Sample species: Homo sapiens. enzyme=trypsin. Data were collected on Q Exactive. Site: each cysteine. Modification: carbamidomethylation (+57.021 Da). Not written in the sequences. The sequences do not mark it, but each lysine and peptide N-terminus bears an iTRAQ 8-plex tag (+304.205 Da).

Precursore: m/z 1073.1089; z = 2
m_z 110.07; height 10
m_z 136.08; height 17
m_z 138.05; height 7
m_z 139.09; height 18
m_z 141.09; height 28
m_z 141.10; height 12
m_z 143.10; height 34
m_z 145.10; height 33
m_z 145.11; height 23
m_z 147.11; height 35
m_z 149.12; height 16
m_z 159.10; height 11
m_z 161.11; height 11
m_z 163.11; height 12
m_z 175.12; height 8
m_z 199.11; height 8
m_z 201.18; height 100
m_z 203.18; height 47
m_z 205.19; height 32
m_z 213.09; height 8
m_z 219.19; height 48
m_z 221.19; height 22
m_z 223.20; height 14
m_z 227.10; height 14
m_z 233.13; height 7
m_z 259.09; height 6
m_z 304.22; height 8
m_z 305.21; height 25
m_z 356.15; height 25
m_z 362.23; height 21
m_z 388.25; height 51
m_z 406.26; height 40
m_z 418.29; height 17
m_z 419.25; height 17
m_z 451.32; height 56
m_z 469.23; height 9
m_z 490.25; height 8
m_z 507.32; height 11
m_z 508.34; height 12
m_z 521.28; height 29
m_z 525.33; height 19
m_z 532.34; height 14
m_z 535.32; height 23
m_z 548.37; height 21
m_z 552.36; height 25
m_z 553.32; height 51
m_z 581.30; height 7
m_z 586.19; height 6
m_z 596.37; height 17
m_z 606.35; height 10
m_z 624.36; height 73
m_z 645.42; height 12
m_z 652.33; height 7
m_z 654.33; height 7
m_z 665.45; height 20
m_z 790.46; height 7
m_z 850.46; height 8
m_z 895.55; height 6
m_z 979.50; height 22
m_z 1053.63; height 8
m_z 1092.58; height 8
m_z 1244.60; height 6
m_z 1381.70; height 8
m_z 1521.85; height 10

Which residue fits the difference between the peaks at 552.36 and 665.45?
A difference of 113.09 is observed; it matches leucine or isoleucine (L/I), residue mass 113.08.

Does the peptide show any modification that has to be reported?
None.

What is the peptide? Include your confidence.
TFAPEEISAMVLTK (0.99)

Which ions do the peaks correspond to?
intact tag at 305.21; int(PEE) at 356.15; b1 at 406.26; y1 at 451.32; int(PEEI) at 469.23; a2 at 525.33; b2-H2O at 535.32; y2 at 552.36; b2 at 553.32; a3 at 596.37; b3-H2O at 606.35; b3 at 624.36; y3 at 665.45; b5 at 850.46; y5 at 895.55; b6 at 979.50; y7 at 1053.63; b7 at 1092.58; b10 at 1381.70; y11 at 1521.85

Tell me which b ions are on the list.
b1, b2, b3, b5, b6, b7 and b10.

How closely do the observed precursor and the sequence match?
The expected m/z is 1073.1079, making the error +0.9 ppm.

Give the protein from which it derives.
Endoplasmic reticulum chaperone BiP (HSPA5, P11021), residues 139 to 152.

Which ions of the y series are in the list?
y1, y2, y3, y5, y7 and y11.